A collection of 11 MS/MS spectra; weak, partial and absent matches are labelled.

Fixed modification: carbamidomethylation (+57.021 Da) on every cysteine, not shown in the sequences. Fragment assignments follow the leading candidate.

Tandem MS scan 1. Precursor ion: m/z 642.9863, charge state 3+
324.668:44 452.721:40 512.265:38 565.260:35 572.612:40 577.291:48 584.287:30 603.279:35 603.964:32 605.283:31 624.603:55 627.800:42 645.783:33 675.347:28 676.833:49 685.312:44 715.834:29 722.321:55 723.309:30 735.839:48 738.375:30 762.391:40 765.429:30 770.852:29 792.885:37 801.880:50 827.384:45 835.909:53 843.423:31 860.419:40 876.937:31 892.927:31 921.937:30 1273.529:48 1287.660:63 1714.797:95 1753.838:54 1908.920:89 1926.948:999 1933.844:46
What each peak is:
y(7): 762.391
y(9)++: 512.265
y(15): 1714.797
y(13)-NH3++: 735.839
parent: 1926.948
What it could be:
1. VLNLPTDLFNSVMNVGR with a potassium ion in place of a proton (+37.956 Da); the site is not settled: 0.20
2. ANLIKEAEEMCSKFTR: 0.10
More than one sequence is compatible with the scan.
Precursor neutral mass: 1925.937 Da

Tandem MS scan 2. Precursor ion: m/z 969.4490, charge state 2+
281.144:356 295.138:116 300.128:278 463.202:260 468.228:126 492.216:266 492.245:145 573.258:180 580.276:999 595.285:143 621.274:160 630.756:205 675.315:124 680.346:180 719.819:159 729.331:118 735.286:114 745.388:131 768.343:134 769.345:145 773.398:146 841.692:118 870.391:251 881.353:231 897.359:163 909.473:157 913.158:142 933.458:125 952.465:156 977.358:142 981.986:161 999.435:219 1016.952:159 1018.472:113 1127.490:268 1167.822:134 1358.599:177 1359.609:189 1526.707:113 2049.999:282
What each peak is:
y(2): 281.144
y(5): 580.276
b(5): 621.274
b(6): 768.343
b(11): 1358.599
b(13): 1526.707
b(9)-H2O: 1127.490
PAMY internal: 463.202
b(11) 13C: 1359.609
What it could be:
1. MTQIM[+15.9949]FETFNVPAMYV: 0.55
2. M[+15.9949]TQIMFETFNVPAMYV: 0.30
Same sequence; the site is what is uncertain.
Precursor neutral mass: 1936.883 Da

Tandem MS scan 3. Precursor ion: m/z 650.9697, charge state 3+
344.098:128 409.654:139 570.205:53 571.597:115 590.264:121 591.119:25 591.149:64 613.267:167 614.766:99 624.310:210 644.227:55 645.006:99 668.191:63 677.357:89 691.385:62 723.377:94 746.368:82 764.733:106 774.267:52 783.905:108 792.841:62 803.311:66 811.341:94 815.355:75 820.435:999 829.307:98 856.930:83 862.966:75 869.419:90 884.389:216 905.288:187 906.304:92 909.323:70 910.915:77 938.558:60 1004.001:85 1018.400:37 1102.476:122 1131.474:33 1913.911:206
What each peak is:
y(6): 624.310
y(7): 723.377
y(8): 820.435
b(6): 774.267
b(8): 1018.400
b(9): 1131.474
y(16)-NH3++: 910.915
What it could be:
1. LAM[+15.9949]QEFMILPVGASSFR with a calcium ion in place of two protons (+37.947 Da) (unlocalised): 0.30
2. LAMQEFM[+15.9949]ILPVGASSFR and a calcium ion in place of two protons (+37.947 Da), position not fixed by the fragments: 0.10
Same sequence; the site is what is uncertain.
Precursor neutral mass: 1949.887 Da

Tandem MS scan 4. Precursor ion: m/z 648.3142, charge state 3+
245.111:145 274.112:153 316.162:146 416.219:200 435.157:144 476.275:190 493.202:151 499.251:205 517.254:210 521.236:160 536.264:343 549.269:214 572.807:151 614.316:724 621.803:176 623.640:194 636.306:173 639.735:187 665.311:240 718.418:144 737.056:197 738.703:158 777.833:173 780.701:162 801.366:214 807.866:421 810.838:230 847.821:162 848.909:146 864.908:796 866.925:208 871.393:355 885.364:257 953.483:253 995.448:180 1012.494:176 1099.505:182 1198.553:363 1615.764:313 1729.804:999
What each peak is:
y(5): 614.316
y(14)++: 864.908
b(7): 871.393
b(9): 1099.505
b(10): 1198.553
What it could be:
1. TIDWVSFVEVMPQNQK plus a sodium ion in place of a proton (+21.982 Da), site not determined: 0.35
Precursor neutral mass: 1941.921 Da

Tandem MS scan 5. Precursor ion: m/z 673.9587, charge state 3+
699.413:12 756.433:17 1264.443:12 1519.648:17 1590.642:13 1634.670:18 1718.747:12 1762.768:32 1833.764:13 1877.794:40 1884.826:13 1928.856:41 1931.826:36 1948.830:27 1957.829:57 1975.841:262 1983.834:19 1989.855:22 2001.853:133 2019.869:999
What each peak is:
y(6): 699.413
y(7): 756.433
y(13): 1519.648
y(14): 1634.670
y(15): 1762.768
y(16): 1877.794
y(17): 1948.830
b(11): 1264.443
parent: 2019.869
What it could be:
1. AADKDTCFSTEGPNLVTR + a calcium ion in place of two protons (+37.947 Da) (site open): 0.40
Precursor neutral mass: 2018.854 Da

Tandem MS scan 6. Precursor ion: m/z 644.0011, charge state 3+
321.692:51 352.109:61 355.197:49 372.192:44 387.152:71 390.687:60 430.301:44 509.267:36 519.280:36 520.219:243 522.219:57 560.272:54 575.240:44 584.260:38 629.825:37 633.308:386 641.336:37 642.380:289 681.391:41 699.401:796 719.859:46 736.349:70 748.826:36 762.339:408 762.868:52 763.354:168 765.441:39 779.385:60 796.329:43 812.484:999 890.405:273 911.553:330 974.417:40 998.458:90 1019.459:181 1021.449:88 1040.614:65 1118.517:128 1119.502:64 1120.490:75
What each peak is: nothing assigned
What it could be: no reliable match
Precursor neutral mass: 1928.981 Da

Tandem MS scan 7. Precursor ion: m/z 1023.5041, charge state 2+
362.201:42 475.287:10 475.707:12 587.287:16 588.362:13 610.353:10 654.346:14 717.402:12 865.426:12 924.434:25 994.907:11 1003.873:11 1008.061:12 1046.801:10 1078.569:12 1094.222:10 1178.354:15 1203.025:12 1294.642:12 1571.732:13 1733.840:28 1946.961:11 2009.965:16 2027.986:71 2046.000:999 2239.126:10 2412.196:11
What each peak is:
y(3): 362.201
y(4): 475.287
y(5): 588.362
y(6): 717.402
y(9): 1078.569
y(11): 1294.642
y(16)++: 924.434
y(17): 1946.961
b(14): 1571.732
b(6)-H2O: 587.287
parent: 2046.000
What it could be:
1. VVDGSFFSEEPLELLSQK and a sodium ion in place of a proton (+21.982 Da), position not fixed by the fragments: 0.40
Precursor neutral mass: 2044.994 Da

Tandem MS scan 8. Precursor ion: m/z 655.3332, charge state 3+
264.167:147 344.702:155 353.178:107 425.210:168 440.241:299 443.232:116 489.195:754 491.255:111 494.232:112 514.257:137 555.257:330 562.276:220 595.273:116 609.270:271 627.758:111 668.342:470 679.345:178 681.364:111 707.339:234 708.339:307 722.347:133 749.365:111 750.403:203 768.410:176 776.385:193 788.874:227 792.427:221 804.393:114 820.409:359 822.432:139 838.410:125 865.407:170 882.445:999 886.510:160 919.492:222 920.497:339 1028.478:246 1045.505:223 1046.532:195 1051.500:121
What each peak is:
y(3): 440.241
y(4): 555.257
y(5): 668.342
y(7): 882.445
y(8): 1045.505
b(6): 707.339
b(7): 820.409
b(8): 919.492
y(6)-NH3: 750.403
y(7)-NH3: 865.407
y(8)-NH3: 1028.478
y(8)-H2O++: 514.257
a(6): 679.345
a(7): 792.427
LDQH internal: 494.232
What it could be:
1. VT[-18.0106]YVDFLVYDVLDQHR: 0.20
2. VTYVD[-18.0106]FLVYDVLDQHR: 0.15
Same sequence; the site is what is uncertain.
Precursor neutral mass: 1962.978 Da

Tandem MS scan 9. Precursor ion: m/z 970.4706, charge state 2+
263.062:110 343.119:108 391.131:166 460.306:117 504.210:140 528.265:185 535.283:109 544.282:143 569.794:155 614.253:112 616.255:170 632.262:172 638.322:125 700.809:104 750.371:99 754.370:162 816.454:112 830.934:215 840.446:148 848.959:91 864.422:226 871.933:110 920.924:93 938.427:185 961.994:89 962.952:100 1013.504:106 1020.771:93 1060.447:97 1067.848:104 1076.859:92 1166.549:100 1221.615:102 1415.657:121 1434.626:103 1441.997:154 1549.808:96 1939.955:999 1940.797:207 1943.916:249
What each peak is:
y(4): 460.306
y(11): 1221.615
y(15): 1549.808
b(3): 391.131
b(4): 504.210
b(6): 632.262
y(16)-NH3++: 830.934
b(6)-H2O: 614.253
What it could be:
1. N[+0.9840]M[+15.9949]QIGASLFDEEGATIVK: 0.70
2. NM[+15.9949]Q[+0.9840]IGASLFDEEGATIVK: 0.05
Same sequence; the site is what is uncertain.
Precursor neutral mass: 1938.927 Da

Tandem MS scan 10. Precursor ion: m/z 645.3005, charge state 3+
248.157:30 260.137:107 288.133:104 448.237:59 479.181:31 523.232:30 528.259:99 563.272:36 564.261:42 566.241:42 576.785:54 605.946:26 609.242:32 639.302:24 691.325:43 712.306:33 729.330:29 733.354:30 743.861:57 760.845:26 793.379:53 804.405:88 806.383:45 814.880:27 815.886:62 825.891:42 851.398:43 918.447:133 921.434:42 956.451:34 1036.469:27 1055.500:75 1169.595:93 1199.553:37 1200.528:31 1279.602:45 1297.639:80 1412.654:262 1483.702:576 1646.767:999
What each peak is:
y(2): 248.157
y(4): 448.237
y(5): 563.272
y(6): 691.325
y(7): 804.405
y(8): 918.447
y(9): 1055.500
y(9)++: 528.259
y(11): 1297.639
y(12): 1412.654
y(13): 1483.702
y(14): 1646.767
b(2): 288.133
y(11)-H2O: 1279.602
y(13)-H2O++: 733.354
y(14)-H2O++: 814.880
a(2): 260.137
parent-H2O+++: 639.302
What it could be:
1. TWYAN[+0.9840]EIHNLQDAETK: 0.98
Error: -2.9 ppm
Intensity explained: 76%
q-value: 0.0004
Precursor neutral mass: 1932.880 Da
Order not fixed by the main ion series: T1-W2, E6-I7, A13-E14, T15-K16

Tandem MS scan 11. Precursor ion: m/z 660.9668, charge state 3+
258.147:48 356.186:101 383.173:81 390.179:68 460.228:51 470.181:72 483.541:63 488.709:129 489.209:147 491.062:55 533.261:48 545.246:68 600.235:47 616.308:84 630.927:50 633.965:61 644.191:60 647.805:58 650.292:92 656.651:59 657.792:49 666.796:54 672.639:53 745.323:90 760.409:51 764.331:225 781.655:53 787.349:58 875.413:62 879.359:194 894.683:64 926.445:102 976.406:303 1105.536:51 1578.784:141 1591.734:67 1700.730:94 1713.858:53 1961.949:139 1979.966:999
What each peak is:
y(7): 879.359
y(8): 976.406
y(8)++: 488.709
y(9)++: 545.246
y(13): 1591.734
b(3): 390.179
b(5): 650.292
b(6): 764.331
y(11)-NH3++: 657.792
y(13)-H2O++: 787.349
y(8)++ 13C: 489.209
What it could be:
1. FNQM[+15.9949]LNQIPN[+0.9840]DYHSSR: 0.90
Error: -0.5 ppm
Intensity explained: 32%
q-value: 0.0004
Precursor neutral mass: 1979.879 Da
Order not fixed by the main ion series: F1-Q3, M4-L5, N10-R16

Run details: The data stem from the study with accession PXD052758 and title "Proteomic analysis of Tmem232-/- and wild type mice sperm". Sample origin: Mus musculus. Protease: trypsin. Source instrument: timsTOF Pro. Fragment m/z values are singly charged equivalents where a charge could be assigned, and as recorded otherwise.